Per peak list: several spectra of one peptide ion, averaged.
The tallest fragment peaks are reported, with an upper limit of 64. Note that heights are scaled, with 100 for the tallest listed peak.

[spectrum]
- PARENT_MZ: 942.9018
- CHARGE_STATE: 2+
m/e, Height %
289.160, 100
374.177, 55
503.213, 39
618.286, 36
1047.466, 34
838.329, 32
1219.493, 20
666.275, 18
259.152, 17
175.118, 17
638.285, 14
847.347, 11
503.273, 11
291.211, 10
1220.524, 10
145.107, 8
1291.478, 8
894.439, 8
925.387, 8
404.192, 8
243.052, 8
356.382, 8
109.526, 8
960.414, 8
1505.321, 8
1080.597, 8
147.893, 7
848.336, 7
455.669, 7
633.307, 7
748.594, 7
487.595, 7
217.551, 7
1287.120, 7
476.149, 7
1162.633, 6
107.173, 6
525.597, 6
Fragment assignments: 289.160 y2 | 374.177 b2 | 503.213 b3 | 618.286 y5 | 1047.466 y9 | 838.329 b6 | 1219.493 y11 | 666.275 b4 | 259.152 b1 | 175.118 y1 | 638.285 a4 | 847.347 y7 | 503.273 y4 | 145.107 cleaved tag | 925.387 b7 | 404.192 y3 | 960.414 y8
Best hit: [iTRAQ4plex]-NDEYGDSINDDVDNR
Probability: 0.99
Molecular formula: C72[13C]3H113N22[15N]O34
Calculated mass: 1883.7891 Da

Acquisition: Taxonomy: Plasmodium falciparum. Dissociation method: HCD.